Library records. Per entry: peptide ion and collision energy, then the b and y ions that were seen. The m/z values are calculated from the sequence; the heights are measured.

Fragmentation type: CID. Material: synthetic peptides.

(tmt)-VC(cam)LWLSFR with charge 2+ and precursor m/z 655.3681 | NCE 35
322.187;5.9(y2) 329.239;32.3(b1) 354.695;11.8(y5(2+)) 409.219;20.6(y3) 489.269;41.2(b2) 491.252;5.9(y7(2+)) 522.303;20.6(y4) 602.353;61.8(b3)
708.383;50.0(y5) 788.433;64.7(b4) 821.467;38.2(y6) 901.517;70.6(b5) 981.497;100.0(y7) 988.549;44.1(b6) 1135.617;23.5(b7)

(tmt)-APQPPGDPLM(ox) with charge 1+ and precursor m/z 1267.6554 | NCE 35
526.319;8.0(b3) 742.344;25.0(y7) 777.446;1.0(b6) 892.473;100.0(b7) 967.455;18.0(y9) 1102.609;9.0(b9)

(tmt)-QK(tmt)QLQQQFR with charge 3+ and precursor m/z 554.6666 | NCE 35
175.119;17.0(y1) 322.187;5.0(y2) 353.685;2.0(y5(2+)) 358.229;35.0(b1) 410.227;2.0(y6(2+)) 422.276;60.0(b3(2+)) 450.246;8.0(y3) 474.257;3.0(y7(2+))
478.818;57.0(b4(2+)) 542.848;69.0(b5(2+)) 578.305;14.0(y4) 606.877;54.0(b6(2+)) 652.885;50.0(y8(2+)) 670.906;100.0(b7(2+)) 706.363;22.0(y5) 715.487;4.0(b2)
744.440;44.0(b8(2+)) 819.447;13.0(y6) 843.545;2.0(b3) 947.506;10.0(y7) 956.629;2.0(b4) 1084.688;2.0(b5) 1212.746;1.0(b6)

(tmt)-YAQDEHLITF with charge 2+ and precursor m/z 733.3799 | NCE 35
267.134;3.0(y2) 380.218;3.0(y3) 487.232;62.0(b6(2+)) 493.302;3.0(y4) 543.775;100.0(b7(2+)) 592.329;2.0(b3) 600.317;83.0(b8(2+)) 630.361;2.0(y5)
650.840;43.0(b9(2+)) 707.356;23.0(b4) 759.404;4.0(y6) 836.399;12.0(b5) 973.458;10.0(b6) 1086.542;6.0(b7) 1199.626;2.0(b8)

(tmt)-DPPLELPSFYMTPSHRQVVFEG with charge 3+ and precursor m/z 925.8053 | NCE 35
345.197;19.8(b1) 352.150;1.2(y3) 442.250;2.5(b2) 550.287;6.2(y5) 578.299;13.6(y10(2+)) 628.823;3.7(y11(2+)) 652.387;7.4(b4) 678.346;3.7(y6)
694.343;4.9(y12(2+)) 775.875;91.4(y13(2+)) 781.429;81.5(b5) 834.447;9.9(y7) 849.409;4.9(y14(2+)) 892.925;2.5(y15(2+)) 894.513;100.0(b6) 941.451;11.1(y16(2+))
971.506;11.1(y8) 991.566;6.2(b7) 997.993;8.6(y17(2+)) 1049.535;12.3(b16(2+)) 1058.538;3.7(y9) 1062.515;3.7(y18(2+)) 1078.598;6.2(b8) 1113.564;7.4(b17(2+))
1119.057;3.7(y19(2+)) 1155.591;60.5(y10) 1163.099;21.0(b18(2+)) 1167.583;2.5(y20(2+)) 1212.633;24.7(b19(2+)) 1216.109;49.4(y21(2+)) 1225.667;11.1(b9) 1256.638;14.8(y11)
1286.167;3.7(b20(2+)) 1387.679;9.9(y12) 1388.730;14.8(b10) 1519.770;6.2(b11) 1550.742;3.7(y13) 1620.818;8.6(b12) 1784.842;1.2(y15) 1881.895;2.5(y16)

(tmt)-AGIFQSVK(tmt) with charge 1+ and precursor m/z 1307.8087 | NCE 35
376.276;17.0(y1) 471.313;22.0(b3) 475.344;17.0(y2) 562.376;34.0(y3) 618.381;29.0(b4) 690.435;21.0(y4) 746.440;70.0(b5) 833.472;100.0(b6)
837.503;59.0(y5) 932.540;92.0(b7) 950.587;23.0(y6) 1007.609;85.0(y7)

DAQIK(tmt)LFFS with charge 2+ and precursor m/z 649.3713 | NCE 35
253.118;5.0(y2) 315.130;1.0(b3) 400.187;4.0(y3) 428.214;1.0(b4) 449.782;7.0(b6(2+)) 513.271;5.0(y4) 523.316;39.0(b7(2+)) 556.339;3.0(y7(2+))
591.858;2.0(y8(2+)) 596.850;100.0(b8(2+)) 785.472;8.0(b5) 870.529;4.0(y5) 898.556;10.0(b6) 983.613;1.0(y6) 1045.624;13.0(b7)

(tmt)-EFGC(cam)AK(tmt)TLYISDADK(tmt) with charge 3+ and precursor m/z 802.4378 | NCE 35
359.213;10.0(b1) 376.276;54.0(y1) 491.303;7.0(y2) 506.281;5.0(b2) 562.340;45.0(y3) 563.303;10.0(b3) 577.319;24.0(y8(2+)) 626.842;21.0(b7(2+))
627.843;10.0(y9(2+)) 677.367;11.0(y4) 723.333;4.0(b4) 764.915;87.0(b9(2+)) 794.370;4.0(b5) 806.472;1.0(y10(2+)) 821.457;21.0(b10(2+)) 841.990;4.0(y11(2+))
864.973;16.0(b11(2+)) 877.483;22.0(y6) 922.487;47.0(b12(2+)) 950.516;12.0(y13(2+)) 958.005;6.0(b13(2+)) 1015.519;100.0(b14(2+)) 1024.050;14.0(y14(2+)) 1040.546;24.0(y7)
1151.628;2.0(b6) 1153.630;7.0(y8) 1252.676;1.0(b7) 1254.678;5.0(y9) 1365.760;1.0(b8) 1528.823;1.0(b9) 1641.907;1.0(b10)

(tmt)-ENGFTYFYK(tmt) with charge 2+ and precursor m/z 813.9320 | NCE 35
359.213;43.0(b1) 376.276;83.0(y1) 473.256;29.0(b2) 530.277;32.0(b3) 539.339;96.0(y2) 549.297;2.0(y6(2+)) 677.346;69.0(b4) 686.407;100.0(y3)
778.393;61.0(b5) 849.471;75.0(y4) 941.457;65.0(b6) 950.518;89.0(y5) 1088.525;79.0(b7) 1097.587;31.0(y6) 1154.608;48.0(y7) 1251.588;60.0(b8)
1268.651;66.0(y8)

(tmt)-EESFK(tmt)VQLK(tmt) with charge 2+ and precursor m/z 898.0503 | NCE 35
359.213;16.0(b1) 376.276;43.0(y1) 488.255;24.0(b2) 489.360;31.0(y2) 537.376;7.0(y5(2+)) 540.310;10.0(b5(2+)) 575.287;14.0(b3) 589.845;9.0(b6(2+))
610.910;9.0(y6(2+)) 617.418;39.0(y3) 653.874;100.0(b7(2+)) 710.416;27.0(b8(2+)) 716.487;36.0(y4) 718.948;85.0(y8(2+)) 722.356;12.0(b4) 1073.745;23.0(y5)
1079.614;52.0(b5) 1178.682;43.0(b6) 1220.813;13.0(y6) 1306.741;42.0(b7) 1307.845;49.0(y7) 1419.825;37.0(b8) 1436.888;19.0(y8)